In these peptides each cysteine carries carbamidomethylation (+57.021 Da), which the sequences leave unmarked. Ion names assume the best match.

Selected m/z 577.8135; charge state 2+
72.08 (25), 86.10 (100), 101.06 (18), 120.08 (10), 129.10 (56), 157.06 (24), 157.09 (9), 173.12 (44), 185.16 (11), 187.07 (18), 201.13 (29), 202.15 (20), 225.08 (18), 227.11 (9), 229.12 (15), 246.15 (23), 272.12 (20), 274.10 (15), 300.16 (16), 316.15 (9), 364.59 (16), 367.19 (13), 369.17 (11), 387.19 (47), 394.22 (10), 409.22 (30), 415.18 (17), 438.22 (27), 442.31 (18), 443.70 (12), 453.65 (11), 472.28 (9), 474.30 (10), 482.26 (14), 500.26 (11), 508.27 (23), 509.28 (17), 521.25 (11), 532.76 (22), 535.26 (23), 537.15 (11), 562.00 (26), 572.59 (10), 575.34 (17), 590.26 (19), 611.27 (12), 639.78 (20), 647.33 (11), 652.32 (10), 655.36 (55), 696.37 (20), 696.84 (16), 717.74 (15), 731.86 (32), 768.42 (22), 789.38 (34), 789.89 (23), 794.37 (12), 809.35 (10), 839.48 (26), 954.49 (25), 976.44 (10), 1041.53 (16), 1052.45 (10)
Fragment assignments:
246.15	y2 +AR
409.22	y3 +Y
655.36	y5 +FV
839.48	y7 +AL
954.49	y8 +D
1041.53	y9 +S
201.13	b2 +LS
316.15	b3 +D
387.19	b4 +A
500.26	b5 +L
647.33	b6 +F
482.26	b5-H2O
173.12	a2
472.28	a5
274.10	int SDA
72.08	Imm-V
86.10	Imm-L/I
120.08	Imm-F
What it could be:
- LSDALFVYAR | high, 99%
Molecular formula: C54H83N13O15; Calculated monoisotopic mass: 1153.6132 Da; Explained intensity: 38%; Bond coverage: 8 of 9; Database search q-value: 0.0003; From protein: ATP:cob(I)alamin adenosyltransferase (HFX_2398, I3R773); Protein positions: 153-162; Organism: Haloferax mediterranei; Neutral mass: 1153.612 Da; Residues the ladder does not order: A9-R10

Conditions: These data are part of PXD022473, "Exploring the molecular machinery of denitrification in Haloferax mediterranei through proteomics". Sample: Haloferax mediterranei ATCC 33500. Experimental condition: strain: R-4 (ATCC 33500); material: membrane fraction (detergent micelles); genotype: wild type; treatment: anaerobic with 50 mM nitrate (denitrifying); time: 6 days anaerobic incubation; medium: 20% salt water with 0.5% yeast extract; extract: Triton X-100 solubilised membrane proteins; method: reversed-phase peptide LC, positive ESI QTOF, Auto MS/MS. Proteins were subjected to digestion with trypsin. Fragment ions were generated by CID.